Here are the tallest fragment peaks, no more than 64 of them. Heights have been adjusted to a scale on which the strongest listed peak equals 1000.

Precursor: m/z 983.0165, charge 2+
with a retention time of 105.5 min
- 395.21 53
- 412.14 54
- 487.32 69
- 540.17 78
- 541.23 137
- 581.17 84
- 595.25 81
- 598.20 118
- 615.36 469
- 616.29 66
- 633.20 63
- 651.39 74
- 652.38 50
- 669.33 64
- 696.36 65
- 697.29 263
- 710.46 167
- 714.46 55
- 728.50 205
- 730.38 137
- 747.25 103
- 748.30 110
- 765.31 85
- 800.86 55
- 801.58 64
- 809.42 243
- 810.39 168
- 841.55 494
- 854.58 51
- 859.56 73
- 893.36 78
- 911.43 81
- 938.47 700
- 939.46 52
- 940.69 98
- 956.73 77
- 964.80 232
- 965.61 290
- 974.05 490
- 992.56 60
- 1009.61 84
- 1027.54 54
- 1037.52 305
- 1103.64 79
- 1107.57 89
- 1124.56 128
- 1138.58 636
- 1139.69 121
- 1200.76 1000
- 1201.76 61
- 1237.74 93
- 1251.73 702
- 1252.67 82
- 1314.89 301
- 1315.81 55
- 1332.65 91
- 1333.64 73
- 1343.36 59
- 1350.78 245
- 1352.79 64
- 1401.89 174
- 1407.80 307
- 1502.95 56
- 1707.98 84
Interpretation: SC(+57.02)TNTSNPYVLIGAGLVAK (90%)
Mods: carbamidomethylation on C2
Chemical formula: C85H141N23O28S
Calculated monoisotopic mass: 1964.0037 Da
Error: +7.5 ppm
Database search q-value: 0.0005
From protein: Aconitate hydratase A (citB, P09339)
Taxon: Bacillus subtilis
Stretches of unproven order: S1-C2, T3-N4, G15-K19
Identified fragments: y5 (487.32), y7 (615.36), y8 (728.50), y9 (841.55), y10 (940.69), y11 (1103.64), y12 (1200.76), y13 (1314.89), y14 (1401.89), y15 (1502.95), y17++ (859.56), b6 (651.39), b7 (765.31), b10 (1124.56), b11 (1237.74), b12 (1350.78), b13 (1407.80), y8-H2O (710.46), b6-H2O (633.20), b7-H2O (747.25), b7-NH3 (748.30), b10-NH3 (1107.57), b12-H2O (1332.65), prec-H2O++ (974.05), y7 isotope (616.29), y12 isotope (1201.76), y13 isotope (1315.81)

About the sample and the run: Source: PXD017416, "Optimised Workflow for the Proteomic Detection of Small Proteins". The origin of the sample is Bacillus subtilis subsp. subtilis str. 168. The sample: strain: 168 trp+; material: cells; extract: trypsin digest; method: LTQ Orbitrap Elite, CID. enzyme=trypsin. The peptide ions were fragmented by CID. The fragment scans are low resolution (about ±0.5 m/z).